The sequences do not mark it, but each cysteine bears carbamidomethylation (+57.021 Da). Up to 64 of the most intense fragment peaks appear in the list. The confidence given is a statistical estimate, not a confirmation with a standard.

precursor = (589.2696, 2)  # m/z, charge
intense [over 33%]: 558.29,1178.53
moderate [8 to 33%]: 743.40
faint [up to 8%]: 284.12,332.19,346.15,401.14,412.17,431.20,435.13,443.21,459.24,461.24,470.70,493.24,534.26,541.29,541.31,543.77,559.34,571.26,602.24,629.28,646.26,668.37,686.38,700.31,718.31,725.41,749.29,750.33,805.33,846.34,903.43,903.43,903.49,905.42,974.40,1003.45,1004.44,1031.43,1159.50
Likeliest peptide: [Gln->pyro-Glu]-QYCGKPEGAGK
ID confidence: very high, 99%
Other contenders: nothing close
Calculated mass: 1176.5234 Da
Intensity explained: 36%
Cleavages seen: 8 of 10
Explained peaks:
mz,ion
332.19,y4
346.15,int. CGK
435.13,b3
443.21,y9-H2O++
461.24,y5
558.29,y6
602.24,b5-H2O
668.37,y7-H2O
686.38,y7
725.41,y8-H2O
743.40,y8
846.34,b7
903.43,y9
974.40,b9
1031.43,b10

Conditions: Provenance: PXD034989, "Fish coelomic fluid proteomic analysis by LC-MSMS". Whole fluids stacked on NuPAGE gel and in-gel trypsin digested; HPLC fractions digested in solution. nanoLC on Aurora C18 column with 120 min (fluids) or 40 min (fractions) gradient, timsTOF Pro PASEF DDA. Experimental condition: organism: Oncorhynchus mykiss. The digest was prepared with trypsin. Source instrument: timsTOF Pro.